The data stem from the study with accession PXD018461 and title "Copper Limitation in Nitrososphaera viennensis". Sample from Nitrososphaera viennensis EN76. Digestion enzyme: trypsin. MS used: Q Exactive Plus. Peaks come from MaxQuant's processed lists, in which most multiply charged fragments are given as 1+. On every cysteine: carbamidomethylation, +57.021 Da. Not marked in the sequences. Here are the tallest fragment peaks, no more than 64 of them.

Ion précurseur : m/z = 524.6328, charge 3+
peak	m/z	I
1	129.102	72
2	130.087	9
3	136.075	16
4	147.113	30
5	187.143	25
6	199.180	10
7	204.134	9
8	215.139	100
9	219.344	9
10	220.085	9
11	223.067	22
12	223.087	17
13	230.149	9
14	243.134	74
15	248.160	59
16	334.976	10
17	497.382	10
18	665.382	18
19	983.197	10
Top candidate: LELIMRPDGSIVTK
P(correct): 60%
Not ruled out: n/a
Neutral mass: 1570.877 Da
Ion assignments: 147.113 y1 | 248.160 y2 | 665.382 y12++ | 243.134 b2 | 129.102 y1-H2O | 130.087 y1-NH3 | 230.149 y2-H2O | 215.139 a2